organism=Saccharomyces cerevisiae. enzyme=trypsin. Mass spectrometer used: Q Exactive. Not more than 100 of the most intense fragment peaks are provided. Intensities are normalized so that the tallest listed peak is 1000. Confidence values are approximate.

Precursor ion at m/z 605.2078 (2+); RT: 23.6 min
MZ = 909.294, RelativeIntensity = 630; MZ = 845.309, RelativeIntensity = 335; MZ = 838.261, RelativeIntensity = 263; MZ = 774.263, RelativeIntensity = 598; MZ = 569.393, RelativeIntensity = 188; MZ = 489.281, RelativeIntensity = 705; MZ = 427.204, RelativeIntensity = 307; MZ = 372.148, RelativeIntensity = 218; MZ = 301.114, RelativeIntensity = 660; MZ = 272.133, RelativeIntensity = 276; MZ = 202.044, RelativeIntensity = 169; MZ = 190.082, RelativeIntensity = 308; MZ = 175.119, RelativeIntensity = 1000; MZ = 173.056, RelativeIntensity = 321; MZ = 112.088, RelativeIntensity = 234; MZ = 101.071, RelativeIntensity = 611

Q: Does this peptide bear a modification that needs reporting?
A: Yes. The peptide carries the following: methylthio (MMTS) blocking on C5 and oxidation on M6.

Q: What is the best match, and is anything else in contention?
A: DGQAC(+45.99)M(+15.99)DHDR 99%

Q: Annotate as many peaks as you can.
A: 101.07: immonium Q; 112.09: immonium R-NH3; 173.06: b2; 175.12: y1; 272.13: y2-H2O; 301.11: b3; 372.15: b4; 427.20: y3; 774.26: y6-CH4SO; 838.26: y6; 909.29: y7

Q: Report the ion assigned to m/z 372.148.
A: The peak at m/z 372.148 is the ion b4, which here means the first 4 residues (DGQA), charge 1+.

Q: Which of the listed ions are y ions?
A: y1, y3, y6 and y7.